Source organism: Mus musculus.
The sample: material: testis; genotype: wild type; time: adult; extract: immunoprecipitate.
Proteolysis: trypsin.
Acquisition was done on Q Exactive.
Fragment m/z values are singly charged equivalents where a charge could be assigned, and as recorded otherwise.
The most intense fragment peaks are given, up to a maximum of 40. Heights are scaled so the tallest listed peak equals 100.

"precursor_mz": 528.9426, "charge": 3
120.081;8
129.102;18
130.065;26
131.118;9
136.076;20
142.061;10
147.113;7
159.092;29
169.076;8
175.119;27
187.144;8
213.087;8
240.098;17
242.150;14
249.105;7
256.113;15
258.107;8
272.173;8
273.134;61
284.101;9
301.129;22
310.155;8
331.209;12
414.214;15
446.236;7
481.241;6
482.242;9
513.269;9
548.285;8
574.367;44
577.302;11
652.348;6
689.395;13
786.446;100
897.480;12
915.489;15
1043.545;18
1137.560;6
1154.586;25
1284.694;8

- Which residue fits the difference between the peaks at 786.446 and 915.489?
  The match is glutamate (E): gap 129.043, residue mass 129.043.

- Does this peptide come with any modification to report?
  No modification to report.

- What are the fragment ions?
  y1: 175.119
y5: 574.367
y6: 689.395
y7: 786.446
y8: 915.489
y9: 1043.545
y11: 1284.694
b2: 301.129
b3: 414.214
y8-H2O: 897.480
y9-H2O++: 513.269
y10-NH3: 1154.586
y10-H2O++: 577.302
b2-NH3: 284.101
a2: 273.134
internal PD: 213.087
internal QE-H2O: 240.098
internal LQ: 242.150
internal QE: 258.107
imm. W: 159.092

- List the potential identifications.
  NWLQQEPDGTIKR
Probability: 0.99

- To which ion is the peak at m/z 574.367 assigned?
  The peak at m/z 574.367 is the ion y5, which here means the last 5 residues (GTIKR), charge 1+.